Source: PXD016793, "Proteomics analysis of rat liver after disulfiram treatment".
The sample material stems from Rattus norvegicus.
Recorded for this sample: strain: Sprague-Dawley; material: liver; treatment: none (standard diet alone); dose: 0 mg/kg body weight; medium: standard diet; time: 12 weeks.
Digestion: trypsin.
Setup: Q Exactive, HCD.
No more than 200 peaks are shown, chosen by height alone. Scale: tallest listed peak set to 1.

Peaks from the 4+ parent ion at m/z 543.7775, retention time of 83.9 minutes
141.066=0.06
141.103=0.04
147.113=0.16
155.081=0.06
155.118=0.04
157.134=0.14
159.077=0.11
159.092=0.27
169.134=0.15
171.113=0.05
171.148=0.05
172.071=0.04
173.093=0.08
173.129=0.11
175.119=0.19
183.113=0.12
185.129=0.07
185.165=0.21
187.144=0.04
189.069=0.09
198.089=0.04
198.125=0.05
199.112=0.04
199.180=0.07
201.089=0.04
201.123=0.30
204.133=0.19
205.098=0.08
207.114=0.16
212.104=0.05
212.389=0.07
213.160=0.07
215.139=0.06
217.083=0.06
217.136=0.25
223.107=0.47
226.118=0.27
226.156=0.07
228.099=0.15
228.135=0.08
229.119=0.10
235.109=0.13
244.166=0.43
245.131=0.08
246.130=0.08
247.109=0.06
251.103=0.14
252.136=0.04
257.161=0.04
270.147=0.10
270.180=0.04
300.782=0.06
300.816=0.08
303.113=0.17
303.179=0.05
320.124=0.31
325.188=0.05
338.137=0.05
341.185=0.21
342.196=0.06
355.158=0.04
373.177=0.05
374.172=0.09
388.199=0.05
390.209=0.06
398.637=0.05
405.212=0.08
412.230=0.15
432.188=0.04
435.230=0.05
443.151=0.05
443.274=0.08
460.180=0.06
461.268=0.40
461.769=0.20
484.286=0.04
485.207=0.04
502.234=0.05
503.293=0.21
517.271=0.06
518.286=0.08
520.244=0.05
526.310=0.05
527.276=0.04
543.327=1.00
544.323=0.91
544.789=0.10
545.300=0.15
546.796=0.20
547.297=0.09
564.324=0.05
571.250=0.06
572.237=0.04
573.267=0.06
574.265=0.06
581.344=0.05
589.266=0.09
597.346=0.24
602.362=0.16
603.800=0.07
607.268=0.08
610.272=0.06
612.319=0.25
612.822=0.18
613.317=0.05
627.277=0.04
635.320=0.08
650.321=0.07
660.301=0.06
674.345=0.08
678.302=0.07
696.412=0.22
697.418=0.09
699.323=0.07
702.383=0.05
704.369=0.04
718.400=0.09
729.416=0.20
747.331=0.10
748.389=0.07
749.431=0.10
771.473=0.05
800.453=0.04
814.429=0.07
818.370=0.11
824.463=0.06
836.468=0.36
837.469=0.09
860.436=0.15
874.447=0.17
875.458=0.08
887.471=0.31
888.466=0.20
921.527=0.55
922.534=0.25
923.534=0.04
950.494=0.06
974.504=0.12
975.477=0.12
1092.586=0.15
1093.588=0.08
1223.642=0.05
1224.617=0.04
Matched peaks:
147.113,y1
204.133,y2
205.098,b2
303.113,MGN internal
320.124,b3
325.188,PQV internal
412.230,y4
461.268,y8(2+)
461.769,y8(2+) 13C
484.286,QVK[Carbamidomethyl]A internal
502.234,b5-H2O
518.286,y9(2+)
520.244,b5
546.796,y10(2+)
547.297,y10(2+) 13C
581.344,PQVK[Carbamidomethyl]A internal
589.266,b6-H2O
597.346,y5
603.800,y11-NH3(2+)
607.268,b6
612.319,y11(2+)
612.822,y11(2+) 13C
660.301,b7-H2O
678.302,b7
696.412,y6
697.418,y6 13C
704.369,y13(2+)
718.400,PQVK[Carbamidomethyl]AH internal
747.331,b8-H2O
818.370,b9-H2O
824.463,y7
921.527,y8
922.534,y8 13C
923.534,y8 13C2
975.477,y19-H2O(2+)
1092.586,y10
1093.588,y10 13C
1223.642,y11
Top hit: FGDLSSASAIMGNPQVK[Carbamidomethyl]AHGK (prob. 0.85)
Modifications: carbamidomethylation on K17
Elemental formula: C93H150N28O30S
Calculated monoisotopic mass: 2171.0793 Da
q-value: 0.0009
Source protein: Hemoglobin subunit beta-2 (P11517)
Residues: 46-66
Precursor neutral mass: 2171.081 Da
Residues the ladder does not order: F1-G2, L4-S5, A9-I10, A18-H19